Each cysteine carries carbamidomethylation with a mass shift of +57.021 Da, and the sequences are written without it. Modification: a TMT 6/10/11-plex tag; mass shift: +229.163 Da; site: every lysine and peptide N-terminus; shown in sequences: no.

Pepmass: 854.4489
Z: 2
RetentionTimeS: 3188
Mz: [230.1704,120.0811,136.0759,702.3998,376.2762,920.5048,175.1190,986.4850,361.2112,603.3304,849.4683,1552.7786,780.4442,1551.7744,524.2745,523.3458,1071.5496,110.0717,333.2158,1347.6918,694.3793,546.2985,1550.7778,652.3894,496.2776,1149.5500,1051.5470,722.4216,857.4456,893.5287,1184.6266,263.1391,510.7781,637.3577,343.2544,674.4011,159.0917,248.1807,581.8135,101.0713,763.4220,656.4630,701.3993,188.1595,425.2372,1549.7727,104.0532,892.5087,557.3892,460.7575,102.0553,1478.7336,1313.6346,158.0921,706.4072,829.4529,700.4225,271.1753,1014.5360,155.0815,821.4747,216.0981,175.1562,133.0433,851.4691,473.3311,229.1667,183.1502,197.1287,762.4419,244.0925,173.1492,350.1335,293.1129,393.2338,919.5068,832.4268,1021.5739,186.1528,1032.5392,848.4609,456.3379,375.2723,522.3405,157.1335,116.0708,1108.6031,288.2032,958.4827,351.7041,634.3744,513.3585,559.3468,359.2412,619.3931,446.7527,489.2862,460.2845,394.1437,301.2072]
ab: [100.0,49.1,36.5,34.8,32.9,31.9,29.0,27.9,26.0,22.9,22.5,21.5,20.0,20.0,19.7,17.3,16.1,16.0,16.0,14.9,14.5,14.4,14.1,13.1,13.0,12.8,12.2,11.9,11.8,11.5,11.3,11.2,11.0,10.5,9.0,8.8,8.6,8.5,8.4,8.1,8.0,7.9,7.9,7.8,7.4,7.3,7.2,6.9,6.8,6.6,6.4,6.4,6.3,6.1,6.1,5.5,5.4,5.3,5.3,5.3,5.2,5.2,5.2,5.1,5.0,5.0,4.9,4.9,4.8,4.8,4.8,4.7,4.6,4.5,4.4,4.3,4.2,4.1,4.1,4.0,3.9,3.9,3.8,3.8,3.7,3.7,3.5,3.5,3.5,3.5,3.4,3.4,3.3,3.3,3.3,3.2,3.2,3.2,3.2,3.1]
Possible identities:
1. MYLGYEYVTAIR - good, 90%
Elemental formula: C77[13C]4H123N16[15N]O21S
Theoretical neutral mass: 1706.8905 Da
Share of listed intensity explained: 39%
Bond coverage: 11 of 11
Source protein: Serotransferrin (TF, P02787)
Species: Homo sapiens
Precursor neutral mass: 1706.883 Da
Stretches of unproven order: none
Ions assigned: 102.0553: immonium E | 104.0532: immonium M | 136.0759: immonium Y | 158.0921: y1-NH3 | 175.1190: y1 | 230.1704: intact tag | 271.1753: y2-NH3 | 288.2032: y2 | 333.2158: a1 | 350.1335: int GYE | 359.2412: y3 | 361.2112: b1 | 460.2845: y4 | 496.2776: a2 | 524.2745: b2 | 637.3577: b3 | 694.3793: b4 | 722.4216: y6 | 829.4529: a5 | 851.4691: y7 | 857.4456: b5 | 986.4850: b6 | 1014.5360: y8 | 1071.5496: y9 | 1149.5500: b7 | 1184.6266: y10 | 1347.6918: y11

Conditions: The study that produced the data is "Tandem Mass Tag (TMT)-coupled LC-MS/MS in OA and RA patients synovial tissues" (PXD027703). Taxon: Homo sapiens. Quantitative proteomics comparing synovial tissue from rheumatoid arthritis and osteoarthritis patients undergoing joint replacement. Patient samples were pooled into three groups per disease, TMT-labelled, combined into one multiplex and fractionated by high pH reversed phase; each run is one fraction of the mixed sample. Conditions of this sample: run type: fraction series; material: synovial tissue; mixed groups: rheumatoid arthritis pools and osteoarthritis pools; extract: high pH reversed-phase peptide fraction. The protein sample was treated with trypsin for digestion. Which instrument and fragmentation? Q Exactive and HCD.